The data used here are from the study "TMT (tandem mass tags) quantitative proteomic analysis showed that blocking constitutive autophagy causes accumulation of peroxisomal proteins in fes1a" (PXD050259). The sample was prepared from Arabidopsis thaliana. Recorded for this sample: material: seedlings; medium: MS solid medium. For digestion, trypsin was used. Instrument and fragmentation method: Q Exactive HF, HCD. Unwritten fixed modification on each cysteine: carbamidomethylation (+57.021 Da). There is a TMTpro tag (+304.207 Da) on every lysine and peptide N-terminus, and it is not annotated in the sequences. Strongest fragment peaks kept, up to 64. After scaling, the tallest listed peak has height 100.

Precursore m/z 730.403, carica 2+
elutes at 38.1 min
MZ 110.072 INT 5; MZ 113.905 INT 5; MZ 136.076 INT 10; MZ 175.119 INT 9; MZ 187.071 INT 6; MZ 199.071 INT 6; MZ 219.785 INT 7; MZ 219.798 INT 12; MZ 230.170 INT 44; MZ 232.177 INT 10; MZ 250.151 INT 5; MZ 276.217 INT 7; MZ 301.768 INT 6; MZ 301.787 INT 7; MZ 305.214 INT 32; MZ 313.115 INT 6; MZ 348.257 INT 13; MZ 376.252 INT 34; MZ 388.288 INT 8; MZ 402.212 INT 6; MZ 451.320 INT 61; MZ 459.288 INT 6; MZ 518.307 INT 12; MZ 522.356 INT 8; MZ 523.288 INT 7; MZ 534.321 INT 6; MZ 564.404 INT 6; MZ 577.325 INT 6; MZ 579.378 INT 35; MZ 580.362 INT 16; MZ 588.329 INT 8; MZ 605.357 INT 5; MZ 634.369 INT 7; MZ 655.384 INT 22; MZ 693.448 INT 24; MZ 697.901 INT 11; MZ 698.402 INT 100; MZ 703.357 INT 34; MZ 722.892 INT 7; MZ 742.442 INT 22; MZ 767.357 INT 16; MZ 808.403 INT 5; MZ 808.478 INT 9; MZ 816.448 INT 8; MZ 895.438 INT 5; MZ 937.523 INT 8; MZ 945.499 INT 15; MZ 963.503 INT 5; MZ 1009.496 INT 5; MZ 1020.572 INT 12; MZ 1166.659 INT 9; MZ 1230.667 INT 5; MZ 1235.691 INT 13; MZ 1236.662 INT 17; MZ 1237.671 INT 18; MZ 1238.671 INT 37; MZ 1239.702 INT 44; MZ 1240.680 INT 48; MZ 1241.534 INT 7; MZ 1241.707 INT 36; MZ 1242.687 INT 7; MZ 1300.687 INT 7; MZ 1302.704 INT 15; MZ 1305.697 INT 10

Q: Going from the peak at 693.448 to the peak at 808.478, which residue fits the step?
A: The spacing comes out at 115.030. That corresponds to aspartate (D), residue mass 115.027.

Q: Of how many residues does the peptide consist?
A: The peptide is 7 residues long.

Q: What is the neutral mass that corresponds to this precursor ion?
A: In daltons, 1458.791, from (m/z − 1.00728) × 2.

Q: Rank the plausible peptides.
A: {"AM[+15.9949]EDLEK": "near certain"}

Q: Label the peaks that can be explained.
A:
* 451.320 = y1+
* 580.362 = y2+
* 693.448 = y3+
* 808.478 = y4+
* 937.523 = y5+
* 376.252 = b1+
* 523.288 = b2+
* 767.357 = b4+
* 459.288 = b2-CH4SO+
* 588.329 = b3-CH4SO+
* 703.357 = b4-CH4SO+
* 816.448 = b5-CH4SO+
* 348.257 = a1+
* 698.402 = p-CH4SO++
* 305.214 = whole tag

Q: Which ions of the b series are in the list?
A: b1, b2 and b4.